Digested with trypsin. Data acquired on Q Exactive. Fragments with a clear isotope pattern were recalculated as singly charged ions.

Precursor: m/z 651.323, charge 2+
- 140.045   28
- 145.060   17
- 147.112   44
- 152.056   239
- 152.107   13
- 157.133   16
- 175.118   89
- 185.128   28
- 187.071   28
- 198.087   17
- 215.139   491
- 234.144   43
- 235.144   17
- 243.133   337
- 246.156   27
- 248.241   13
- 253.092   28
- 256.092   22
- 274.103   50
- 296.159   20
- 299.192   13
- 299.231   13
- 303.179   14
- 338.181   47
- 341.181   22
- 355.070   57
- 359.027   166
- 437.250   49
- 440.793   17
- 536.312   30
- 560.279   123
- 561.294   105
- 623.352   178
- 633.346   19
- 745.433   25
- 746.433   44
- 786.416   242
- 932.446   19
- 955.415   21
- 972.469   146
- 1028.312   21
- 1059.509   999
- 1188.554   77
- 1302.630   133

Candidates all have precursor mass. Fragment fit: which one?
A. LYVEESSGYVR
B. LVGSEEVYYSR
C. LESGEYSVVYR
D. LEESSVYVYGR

C, sequence LESGEYSVVYR.

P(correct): 0.99
Fragment assignments: {"internal-SG": 145.060, "y1": 175.118, "internal-GE": 187.071, "a2": 215.139, "b2": 243.133, "internal-ESG-H2O": 256.092, "internal-ESG": 274.103, "y5-H2O++": 303.179, "y2": 338.181, "y3": 437.250, "y4": 536.312, "y5": 623.352, "y6": 786.416, "y8": 972.469, "y9": 1059.509, "y10": 1188.554}